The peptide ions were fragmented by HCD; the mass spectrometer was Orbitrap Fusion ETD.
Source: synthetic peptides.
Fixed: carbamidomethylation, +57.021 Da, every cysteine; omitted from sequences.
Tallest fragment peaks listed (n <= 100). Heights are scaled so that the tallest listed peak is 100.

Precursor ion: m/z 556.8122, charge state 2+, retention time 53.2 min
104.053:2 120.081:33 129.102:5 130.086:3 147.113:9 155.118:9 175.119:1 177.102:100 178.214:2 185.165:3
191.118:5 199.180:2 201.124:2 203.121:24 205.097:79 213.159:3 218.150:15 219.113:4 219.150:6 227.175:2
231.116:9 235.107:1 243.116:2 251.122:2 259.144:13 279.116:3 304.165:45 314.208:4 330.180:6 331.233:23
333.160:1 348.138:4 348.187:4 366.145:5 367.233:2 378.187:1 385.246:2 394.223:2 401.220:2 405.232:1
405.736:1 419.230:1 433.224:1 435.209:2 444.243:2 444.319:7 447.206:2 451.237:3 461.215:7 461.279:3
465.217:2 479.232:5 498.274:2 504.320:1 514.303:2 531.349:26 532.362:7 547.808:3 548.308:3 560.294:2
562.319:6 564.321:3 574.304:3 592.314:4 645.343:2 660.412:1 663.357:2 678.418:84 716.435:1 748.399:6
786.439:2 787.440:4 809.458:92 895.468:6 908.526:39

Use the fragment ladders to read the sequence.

Neutral mass 1111.610 Da (precursor m/z 556.8122, 2+).

We read the y series from the C-terminus, starting from water plus a proton (19.018):
y1 147.113: +128.095 = K
y2 218.150: +71.037 = A
y3 331.233: +113.083 = L/I
y4 444.319: +113.086 = L/I
y5 531.349: +87.030 = S
y6 678.418: +147.069 = F
y7 809.458: +131.040 = M
y8 908.526: +99.068 = V
Remainder from the last y ion to MH+: 204.09 = tentatively F + G, order unknown

We read the b series from the N-terminus, starting from a proton (1.007):
b2 205.097: +204.090 = tentatively F + G, order unknown
b3 304.165: +99.068 = V
b4 435.209: +131.044 = M
b(n) 895.468: +460.259 = a stretch of undetermined residues
Gap from the last b ion to MH+ - H2O: 199.14 = tentatively A + K, order unknown

That gives [gap 204.090]VMFSLLAK; these steps do not settle the rest. Read L as L or I.

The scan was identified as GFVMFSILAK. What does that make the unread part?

204.090: GF, 204.090 by calculation
Calculated mass 1111.610 Da; observed 1111.610 Da.

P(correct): 99%
Fragment assignments: 104.053 (imm. M); 120.081 (imm. F); 129.102 (y1-H2O); 130.086 (y1-NH3); 147.113 (y1); 177.102 (a2); 199.180 (int IL-CO); 201.124 (y2-NH3); 203.121 (int VM-CO); 205.097 (b2); 218.150 (y2); 219.150 (y2 13C); 227.175 (int IL); 231.116 (int VM); 235.107 (int FS); 251.122 (int MF-CO); 279.116 (int MF); 304.165 (b3); 314.208 (y3-NH3); 330.180 (int FSI-H2O); 331.233 (y3); 348.138 (int MFS-H2O); 348.187 (int FSI); 366.145 (int MFS); 378.187 (int FVM); 385.246 (int SILA); 405.232 (y7++); 405.736 (y7++ 13C); 435.209 (b4); 444.319 (y4); 461.279 (int FSIL); 465.217 (int VMFS); 479.232 (int MFSI); 531.349 (y5); 532.362 (y5 13C); 547.808 (p-H2O++); 548.308 (p-H2O++ 13C); 660.412 (y6-H2O); 678.418 (y6); 809.458 (y7); 895.468 (b8); 908.526 (y8)